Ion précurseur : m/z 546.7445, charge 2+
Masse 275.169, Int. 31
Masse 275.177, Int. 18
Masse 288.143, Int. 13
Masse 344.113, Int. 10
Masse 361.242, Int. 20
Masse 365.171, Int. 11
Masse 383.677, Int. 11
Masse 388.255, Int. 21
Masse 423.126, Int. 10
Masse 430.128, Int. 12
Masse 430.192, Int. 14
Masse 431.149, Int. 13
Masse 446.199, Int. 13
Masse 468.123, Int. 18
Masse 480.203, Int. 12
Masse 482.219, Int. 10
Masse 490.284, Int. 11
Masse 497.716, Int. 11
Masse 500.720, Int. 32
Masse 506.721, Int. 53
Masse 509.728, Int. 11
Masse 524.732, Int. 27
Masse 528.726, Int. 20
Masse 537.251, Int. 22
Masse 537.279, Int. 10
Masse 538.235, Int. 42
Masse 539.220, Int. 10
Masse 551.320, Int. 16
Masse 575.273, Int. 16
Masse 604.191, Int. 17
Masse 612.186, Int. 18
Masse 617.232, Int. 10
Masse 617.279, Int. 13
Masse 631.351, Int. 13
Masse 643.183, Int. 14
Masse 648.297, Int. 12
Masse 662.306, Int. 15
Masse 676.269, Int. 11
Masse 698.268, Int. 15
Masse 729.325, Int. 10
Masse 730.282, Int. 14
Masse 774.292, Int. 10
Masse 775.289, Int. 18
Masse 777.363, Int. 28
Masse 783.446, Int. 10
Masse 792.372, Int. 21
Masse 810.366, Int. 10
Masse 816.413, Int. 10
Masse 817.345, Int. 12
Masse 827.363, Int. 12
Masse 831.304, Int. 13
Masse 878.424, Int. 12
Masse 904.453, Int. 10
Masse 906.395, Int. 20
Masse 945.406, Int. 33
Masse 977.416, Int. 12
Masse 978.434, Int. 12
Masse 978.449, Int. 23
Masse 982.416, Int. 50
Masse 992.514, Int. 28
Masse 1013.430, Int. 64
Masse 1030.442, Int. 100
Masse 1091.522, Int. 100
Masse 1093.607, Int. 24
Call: WEDDGETLK
Assignment confidence: 0.90
Modified residues: none
Elemental formula: C47H69N11O19
Intensity explained: 10%
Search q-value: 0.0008
Source protein: Eukaryotic initiation factor 4F subunit p130 (TIF4632, P39936)
Position in protein: 598-606
Ion assignments: 361.24 (y3+), 431.15 (b3+), 490.28 (y4+), 538.24 (prec-NH3++), 777.36 (y7+), 906.40 (y8+)

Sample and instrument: Taxonomy: Saccharomyces cerevisiae. The sample: strain: BY4741; material: isolated vacuoles; genotype: vps35 deletion; time: stationary phase. Protein digestion was performed with trypsin. Data acquired on timsTOF Pro.